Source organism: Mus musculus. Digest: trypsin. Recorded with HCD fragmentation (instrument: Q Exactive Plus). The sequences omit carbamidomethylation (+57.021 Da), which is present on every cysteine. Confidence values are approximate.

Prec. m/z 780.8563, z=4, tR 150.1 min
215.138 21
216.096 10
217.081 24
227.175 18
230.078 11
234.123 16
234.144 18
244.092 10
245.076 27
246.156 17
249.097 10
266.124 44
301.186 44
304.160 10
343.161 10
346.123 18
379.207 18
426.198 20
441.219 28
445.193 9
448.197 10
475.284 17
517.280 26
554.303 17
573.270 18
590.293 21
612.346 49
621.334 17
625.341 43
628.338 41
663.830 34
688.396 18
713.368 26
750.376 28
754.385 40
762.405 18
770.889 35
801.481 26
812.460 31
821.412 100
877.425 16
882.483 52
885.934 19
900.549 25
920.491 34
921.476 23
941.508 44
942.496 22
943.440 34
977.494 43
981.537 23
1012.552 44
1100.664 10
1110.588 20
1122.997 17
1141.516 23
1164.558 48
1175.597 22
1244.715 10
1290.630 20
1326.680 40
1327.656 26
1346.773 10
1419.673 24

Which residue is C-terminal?
That is arginine (R).

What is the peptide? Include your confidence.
{"GTGINFWTNDEDETDVSEEVKEALHER": "near certain, 99%"}

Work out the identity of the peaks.
216.096 [b3], 304.160 [y2], 346.123 [int DET], 426.198 [b5-NH3], 441.219 [y3], 445.193 [int ETDV], 448.197 [int NFW], 554.303 [y4], 573.270 [b6-NH3], 590.293 [b6], 625.341 [y5], 663.830 [y11^2+], 713.368 [y12^2+], 754.385 [y6], 770.889 [y13^2+], 821.412 [y14^2+], 877.425 [b8], 882.483 [y7], 885.934 [y15^2+], 943.440 [y16^2+], 981.537 [y8], 1110.588 [y9], 1326.680 [y11]

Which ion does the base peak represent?
m/z 821.412 is assigned as y14^2+, that is, the last 14 residues (TDVSEEVKEALHER), charge 2+.

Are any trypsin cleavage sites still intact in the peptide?
1, on the C-terminal side of K21.